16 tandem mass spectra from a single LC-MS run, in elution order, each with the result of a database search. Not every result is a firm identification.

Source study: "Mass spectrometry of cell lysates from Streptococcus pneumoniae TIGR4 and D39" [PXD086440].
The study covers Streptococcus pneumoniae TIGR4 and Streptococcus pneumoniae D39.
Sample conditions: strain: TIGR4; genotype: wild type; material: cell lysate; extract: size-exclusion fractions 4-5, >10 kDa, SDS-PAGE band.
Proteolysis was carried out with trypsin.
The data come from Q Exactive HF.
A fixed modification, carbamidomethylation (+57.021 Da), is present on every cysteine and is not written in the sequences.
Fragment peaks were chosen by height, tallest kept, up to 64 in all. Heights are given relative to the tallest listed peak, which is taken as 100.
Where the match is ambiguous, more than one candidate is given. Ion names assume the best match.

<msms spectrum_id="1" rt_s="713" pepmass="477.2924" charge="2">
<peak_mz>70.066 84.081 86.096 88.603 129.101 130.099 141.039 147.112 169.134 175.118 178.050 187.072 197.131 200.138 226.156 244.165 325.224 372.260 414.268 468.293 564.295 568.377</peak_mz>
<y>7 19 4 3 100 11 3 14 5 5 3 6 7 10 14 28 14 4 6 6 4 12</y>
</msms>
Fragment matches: 147.112 -> y1 +K, 244.165 -> y2 +P, 372.260 -> y3 +K, 568.377 -> y5 +PV, 187.072 -> b2 +EG, 129.101 -> y1-H2O, 226.156 -> y2-H2O, 468.293 -> p-H2O²⁺, 325.224 -> internal KPV, 70.066 -> imm. P, 84.081 -> imm. K-NH3
Peptide matches:
* EGAKPVKPK (prob. 95%)

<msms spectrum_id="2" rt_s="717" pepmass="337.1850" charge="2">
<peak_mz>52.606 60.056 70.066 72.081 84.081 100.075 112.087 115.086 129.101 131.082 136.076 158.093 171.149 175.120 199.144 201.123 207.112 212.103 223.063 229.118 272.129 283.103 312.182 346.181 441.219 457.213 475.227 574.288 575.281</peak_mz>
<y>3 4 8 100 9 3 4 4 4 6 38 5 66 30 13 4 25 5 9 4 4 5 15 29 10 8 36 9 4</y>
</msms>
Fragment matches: none
Peptide matches: not identified

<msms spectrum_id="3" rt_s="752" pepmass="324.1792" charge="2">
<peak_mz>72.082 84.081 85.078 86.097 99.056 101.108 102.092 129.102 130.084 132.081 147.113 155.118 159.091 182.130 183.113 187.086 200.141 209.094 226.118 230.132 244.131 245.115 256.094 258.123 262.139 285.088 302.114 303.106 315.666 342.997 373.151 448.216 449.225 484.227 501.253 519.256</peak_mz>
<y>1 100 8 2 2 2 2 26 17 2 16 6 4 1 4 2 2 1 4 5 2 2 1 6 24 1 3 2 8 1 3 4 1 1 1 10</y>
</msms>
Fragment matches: none
Peptide matches: unknown

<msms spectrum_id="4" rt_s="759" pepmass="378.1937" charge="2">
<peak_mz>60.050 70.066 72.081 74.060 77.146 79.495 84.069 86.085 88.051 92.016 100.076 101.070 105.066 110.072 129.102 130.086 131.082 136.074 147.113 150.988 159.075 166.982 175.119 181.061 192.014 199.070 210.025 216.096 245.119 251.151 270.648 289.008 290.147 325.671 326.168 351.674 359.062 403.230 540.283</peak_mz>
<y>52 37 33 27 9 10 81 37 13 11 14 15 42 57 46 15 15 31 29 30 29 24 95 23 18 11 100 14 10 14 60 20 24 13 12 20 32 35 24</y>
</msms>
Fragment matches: none
Peptide matches: no peptide assigned

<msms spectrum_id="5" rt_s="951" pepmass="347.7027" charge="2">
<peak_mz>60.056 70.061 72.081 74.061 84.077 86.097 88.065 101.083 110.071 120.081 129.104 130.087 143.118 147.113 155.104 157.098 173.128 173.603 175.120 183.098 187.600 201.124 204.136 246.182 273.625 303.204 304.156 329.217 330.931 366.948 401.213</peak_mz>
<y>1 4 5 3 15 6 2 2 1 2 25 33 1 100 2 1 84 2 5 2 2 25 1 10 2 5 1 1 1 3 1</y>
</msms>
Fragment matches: none
Peptide matches: unknown

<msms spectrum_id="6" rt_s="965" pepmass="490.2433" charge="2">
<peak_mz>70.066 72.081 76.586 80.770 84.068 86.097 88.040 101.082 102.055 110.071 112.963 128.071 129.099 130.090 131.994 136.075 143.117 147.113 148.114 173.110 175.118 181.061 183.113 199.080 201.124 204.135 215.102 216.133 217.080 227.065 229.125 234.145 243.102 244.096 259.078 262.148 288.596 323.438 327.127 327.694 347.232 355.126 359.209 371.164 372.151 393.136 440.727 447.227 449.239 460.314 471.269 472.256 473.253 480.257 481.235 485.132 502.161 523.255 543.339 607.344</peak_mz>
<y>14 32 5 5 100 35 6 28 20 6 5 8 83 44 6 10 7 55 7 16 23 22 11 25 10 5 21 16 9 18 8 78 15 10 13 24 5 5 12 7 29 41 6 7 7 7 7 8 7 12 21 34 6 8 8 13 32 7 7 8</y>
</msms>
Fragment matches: 147.113 -> y1 +K, 234.145 -> y2 +S, 347.232 -> y3 +L, 460.314 -> y4 +L, 607.344 -> y5 +M[Oxidation], 216.133 -> y2-H2O, 227.065 -> b2-H2O, 355.126 -> b3-H2O, 502.161 -> b4-H2O, 102.055 -> a1, 217.080 -> a2, 481.235 -> p-H2O²⁺, 86.097 -> imm. L/I, 88.040 -> imm. D
Peptide matches:
* EDQM[Oxidation]LLSK (prob. 85%)
* none of these (prob. 15%)

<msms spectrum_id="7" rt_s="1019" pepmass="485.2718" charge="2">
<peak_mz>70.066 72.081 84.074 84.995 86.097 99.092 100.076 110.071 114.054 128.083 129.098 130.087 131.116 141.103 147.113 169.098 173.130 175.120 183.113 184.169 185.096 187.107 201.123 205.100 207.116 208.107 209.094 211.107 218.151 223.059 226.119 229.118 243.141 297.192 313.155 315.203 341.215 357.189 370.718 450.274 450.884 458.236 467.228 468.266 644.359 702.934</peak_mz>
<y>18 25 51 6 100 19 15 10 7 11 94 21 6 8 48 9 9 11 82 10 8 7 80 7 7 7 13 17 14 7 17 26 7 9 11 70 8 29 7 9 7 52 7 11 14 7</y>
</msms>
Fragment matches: none
Peptide matches: no confident match

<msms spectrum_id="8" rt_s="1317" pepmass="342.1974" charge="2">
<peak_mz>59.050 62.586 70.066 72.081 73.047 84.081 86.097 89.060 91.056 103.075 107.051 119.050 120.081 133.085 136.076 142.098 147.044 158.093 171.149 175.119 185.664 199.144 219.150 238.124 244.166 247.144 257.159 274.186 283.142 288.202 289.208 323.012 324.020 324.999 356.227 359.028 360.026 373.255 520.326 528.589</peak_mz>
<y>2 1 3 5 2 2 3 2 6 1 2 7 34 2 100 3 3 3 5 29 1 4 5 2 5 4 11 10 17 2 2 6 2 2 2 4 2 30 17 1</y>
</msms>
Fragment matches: none
Peptide matches: unknown

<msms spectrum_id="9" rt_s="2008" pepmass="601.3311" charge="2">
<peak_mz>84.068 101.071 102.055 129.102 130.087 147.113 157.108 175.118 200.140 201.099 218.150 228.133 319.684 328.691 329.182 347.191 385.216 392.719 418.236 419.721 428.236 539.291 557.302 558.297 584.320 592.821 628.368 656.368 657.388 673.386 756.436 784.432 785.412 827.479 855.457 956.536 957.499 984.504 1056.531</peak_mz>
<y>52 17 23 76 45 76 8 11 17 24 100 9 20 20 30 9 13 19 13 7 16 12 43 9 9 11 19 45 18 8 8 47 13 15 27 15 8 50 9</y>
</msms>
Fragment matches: none
Peptide matches: unidentified

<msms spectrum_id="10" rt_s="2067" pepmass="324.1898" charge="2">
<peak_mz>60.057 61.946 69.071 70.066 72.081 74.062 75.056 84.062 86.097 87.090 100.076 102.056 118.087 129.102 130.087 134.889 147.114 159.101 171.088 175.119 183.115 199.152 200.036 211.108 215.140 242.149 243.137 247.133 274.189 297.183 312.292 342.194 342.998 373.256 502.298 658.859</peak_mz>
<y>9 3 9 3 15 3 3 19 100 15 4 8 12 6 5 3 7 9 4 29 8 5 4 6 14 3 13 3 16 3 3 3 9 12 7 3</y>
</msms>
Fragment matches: none
Peptide matches: unknown

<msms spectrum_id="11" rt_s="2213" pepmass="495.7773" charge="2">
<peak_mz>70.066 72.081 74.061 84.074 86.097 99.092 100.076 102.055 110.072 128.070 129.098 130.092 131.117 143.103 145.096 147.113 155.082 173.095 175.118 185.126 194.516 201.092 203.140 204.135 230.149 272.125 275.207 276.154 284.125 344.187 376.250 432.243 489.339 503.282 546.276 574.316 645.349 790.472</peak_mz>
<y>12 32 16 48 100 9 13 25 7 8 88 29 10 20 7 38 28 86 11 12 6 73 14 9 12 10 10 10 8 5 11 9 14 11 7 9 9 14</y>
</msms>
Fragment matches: none
Peptide matches: no peptide assigned

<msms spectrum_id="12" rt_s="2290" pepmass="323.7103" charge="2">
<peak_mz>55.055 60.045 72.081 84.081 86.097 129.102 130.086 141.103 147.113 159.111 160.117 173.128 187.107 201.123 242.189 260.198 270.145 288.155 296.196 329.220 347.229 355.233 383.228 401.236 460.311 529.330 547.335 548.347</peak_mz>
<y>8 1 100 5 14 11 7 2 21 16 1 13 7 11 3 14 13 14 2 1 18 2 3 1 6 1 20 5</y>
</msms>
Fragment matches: none
Peptide matches: unassigned

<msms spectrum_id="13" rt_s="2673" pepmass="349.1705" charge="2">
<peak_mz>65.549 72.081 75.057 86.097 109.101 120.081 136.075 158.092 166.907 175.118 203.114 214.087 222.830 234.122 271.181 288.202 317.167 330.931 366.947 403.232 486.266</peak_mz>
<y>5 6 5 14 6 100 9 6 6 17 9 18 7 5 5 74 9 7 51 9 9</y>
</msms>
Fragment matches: none
Peptide matches: unassigned

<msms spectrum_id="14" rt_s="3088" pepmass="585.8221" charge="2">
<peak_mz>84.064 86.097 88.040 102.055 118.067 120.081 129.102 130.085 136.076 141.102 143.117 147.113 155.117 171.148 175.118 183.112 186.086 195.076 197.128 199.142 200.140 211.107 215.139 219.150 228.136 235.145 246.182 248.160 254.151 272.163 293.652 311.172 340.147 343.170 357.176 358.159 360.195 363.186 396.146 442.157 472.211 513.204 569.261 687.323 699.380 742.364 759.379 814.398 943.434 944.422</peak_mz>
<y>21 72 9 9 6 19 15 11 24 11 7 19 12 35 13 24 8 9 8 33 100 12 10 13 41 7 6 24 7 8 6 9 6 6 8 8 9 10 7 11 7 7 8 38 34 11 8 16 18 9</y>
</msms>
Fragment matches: 147.113 -> y1 +K, 272.163 -> b3 +TVA, 699.380 -> b7, 814.398 -> b8 +D, 129.102 -> y1-H2O, 130.085 -> y1-NH3, 183.112 -> b2-H2O, 254.151 -> b3-H2O, 357.176 -> internal VQE, 358.159 -> internal EDL, 86.097 -> imm. L/I, 88.040 -> imm. D, 102.055 -> imm. E
Peptide matches:
* TVAAVQEDLPK (prob. 45%)
* none of these (prob. 55%)

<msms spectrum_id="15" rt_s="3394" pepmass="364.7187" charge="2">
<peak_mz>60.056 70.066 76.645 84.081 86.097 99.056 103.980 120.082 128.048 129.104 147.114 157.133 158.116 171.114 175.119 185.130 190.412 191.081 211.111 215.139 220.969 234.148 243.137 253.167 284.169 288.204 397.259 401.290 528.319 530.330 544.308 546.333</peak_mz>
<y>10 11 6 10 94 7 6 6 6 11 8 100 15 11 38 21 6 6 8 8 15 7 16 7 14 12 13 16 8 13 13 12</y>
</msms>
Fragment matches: none
Peptide matches: unassigned

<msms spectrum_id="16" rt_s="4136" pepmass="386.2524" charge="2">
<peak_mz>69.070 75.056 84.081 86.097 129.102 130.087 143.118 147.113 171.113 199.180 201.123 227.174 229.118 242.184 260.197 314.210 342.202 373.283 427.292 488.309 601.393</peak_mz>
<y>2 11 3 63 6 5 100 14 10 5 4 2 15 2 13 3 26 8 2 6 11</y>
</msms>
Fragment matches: 147.113 -> y1 +K, 260.197 -> y2 +I, 373.283 -> y3 +L, 488.309 -> y4 +D, 601.393 -> y5 +I, 171.113 -> b2 +GI, 129.102 -> y1-H2O, 130.087 -> y1-NH3, 242.184 -> y2-H2O, 143.118 -> a2, 199.180 -> internal II-CO, 201.123 -> internal ID-CO, 227.174 -> internal II, 229.118 -> internal ID, 342.202 -> internal IID, 84.081 -> imm. K-NH3, 86.097 -> imm. L/I
Peptide matches:
* GIIDLIK (prob. 90%)